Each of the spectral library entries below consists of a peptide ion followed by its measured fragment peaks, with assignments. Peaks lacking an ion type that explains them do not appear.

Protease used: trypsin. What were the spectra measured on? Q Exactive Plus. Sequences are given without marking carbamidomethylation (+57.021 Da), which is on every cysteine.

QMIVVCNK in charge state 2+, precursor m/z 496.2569
129.102 : 4678 = y1-H2O
130.086 : 883 = y1-NH3
133.043 : 1575 = imm(C(cam))
147.113 : 1531 = y1
185.165 : 1647 = internal-IV-CO
213.160 : 983 = internal-IV
232.111 : 3242 = a2
242.096 : 5659 = b2-H2O
243.080 : 916 = b2-NH3
244.129 : 1279 = y2-NH3
260.106 : 2878 = b2
261.156 : 4534 = y2
275.081 : 1359 = internal-CN
355.180 : 3010 = b3-H2O
356.162 : 2825 = b3-NH3
373.191 : 1113 = b3
403.176 : 424 = y3-H2O
404.158 : 2625 = y3-NH3
421.186 : 8335 = y3
454.248 : 3245 = b4-H2O
487.252 : 4819 = p-H2O²⁺
520.255 : 10000 = y4
553.316 : 1566 = b5-H2O
619.323 : 7158 = y5
732.407 : 4673 = y6
ID confidence: 99%

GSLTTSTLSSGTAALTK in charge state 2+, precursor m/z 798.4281
215.137 : 1043 = internal-LT
240.135 : 3569 = b3-H2O
248.161 : 1652 = y2
258.145 : 1211 = b3
341.183 : 1464 = b4-H2O
359.193 : 1638 = b4
361.246 : 965 = y3
442.232 : 1057 = b5-H2O
460.239 : 1148 = b5
661.389 : 3120 = y7
748.422 : 3555 = y8
835.451 : 10000 = y9
948.535 : 4480 = y10
1049.591 : 3848 = y11
1136.618 : 4932 = y12
1237.666 : 3645 = y13
1338.718 : 1300 = y14
ID confidence: 99%